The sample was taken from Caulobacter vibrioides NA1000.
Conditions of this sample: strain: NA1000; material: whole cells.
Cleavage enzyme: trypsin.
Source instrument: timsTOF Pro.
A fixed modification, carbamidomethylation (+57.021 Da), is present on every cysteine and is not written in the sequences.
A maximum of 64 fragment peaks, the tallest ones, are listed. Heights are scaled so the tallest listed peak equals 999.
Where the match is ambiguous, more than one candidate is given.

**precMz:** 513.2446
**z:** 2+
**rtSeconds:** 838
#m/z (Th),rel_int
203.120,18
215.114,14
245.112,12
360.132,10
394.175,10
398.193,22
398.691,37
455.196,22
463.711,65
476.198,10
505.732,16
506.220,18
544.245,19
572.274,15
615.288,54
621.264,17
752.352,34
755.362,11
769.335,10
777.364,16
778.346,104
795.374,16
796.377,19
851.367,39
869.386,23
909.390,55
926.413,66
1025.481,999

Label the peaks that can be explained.
a2	203.120
b3	394.175
y6(2+)	398.193
y7-NH3(2+)	455.196
y7(2+)	463.711
y4-NH3	544.245
y5-NH3	615.288
y6-H2O	777.364
y6-NH3	778.346
y6	795.374
b7	851.367
y7-NH3	909.390
y7	926.413
precursor	1025.481

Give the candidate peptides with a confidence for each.
VMYADRDR (prob. 99%)

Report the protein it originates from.
Glutathione hydrolase proenzyme (CCNA_00565, A0A0H3C5S0), residues 332 to 339.

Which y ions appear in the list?
y6 and y7.

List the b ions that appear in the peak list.
b3 and b7.

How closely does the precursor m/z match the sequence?
Theoretical m/z = 513.2453, thus error = -1.3 ppm.